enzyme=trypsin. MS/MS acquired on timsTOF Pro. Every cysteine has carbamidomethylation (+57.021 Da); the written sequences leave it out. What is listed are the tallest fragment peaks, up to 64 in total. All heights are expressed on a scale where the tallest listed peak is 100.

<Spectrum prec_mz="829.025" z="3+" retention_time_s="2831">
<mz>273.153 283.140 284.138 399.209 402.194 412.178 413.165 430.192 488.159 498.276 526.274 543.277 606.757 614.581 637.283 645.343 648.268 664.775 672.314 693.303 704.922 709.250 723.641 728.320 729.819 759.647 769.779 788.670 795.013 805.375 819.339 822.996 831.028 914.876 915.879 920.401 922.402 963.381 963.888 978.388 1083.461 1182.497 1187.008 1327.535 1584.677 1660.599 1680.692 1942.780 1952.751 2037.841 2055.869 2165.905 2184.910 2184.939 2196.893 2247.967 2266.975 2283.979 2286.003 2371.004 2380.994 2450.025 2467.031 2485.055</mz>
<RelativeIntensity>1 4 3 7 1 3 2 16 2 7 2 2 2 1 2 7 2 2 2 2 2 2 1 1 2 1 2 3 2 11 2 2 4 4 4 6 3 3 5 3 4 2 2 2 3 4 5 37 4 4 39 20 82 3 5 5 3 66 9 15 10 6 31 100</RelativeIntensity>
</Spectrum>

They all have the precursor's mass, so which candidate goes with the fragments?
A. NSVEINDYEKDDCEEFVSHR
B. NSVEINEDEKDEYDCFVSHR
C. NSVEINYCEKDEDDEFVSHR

Best fit: B
How many b and y ions match? 11 for A, 20 for B and 11 for C.

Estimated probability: 99%
Explained peaks:
ion	m/z
prec	2485.06
y17	2184.91
y18	2283.98
y16	2055.87
y15	1942.78
b4	430.19
y19	2371.00
y6	805.38
y4	498.28
y5	645.34
y3	399.21
y7	920.40
y15-17^2+ M+1	963.89
b14	1680.69
y8	1083.46
b3-18	283.14
y14^2+	914.88
y16-18	2037.84
y12	1584.68
b4-18	412.18
y18-17	2266.98
y15-17^2+	963.38
b5	543.28
int NEDE	488.16
b4-17	413.17
y9^2+	606.76
b11^2+	637.28
y10	1327.54
y11^2+	728.32
a3	273.15
a4	402.19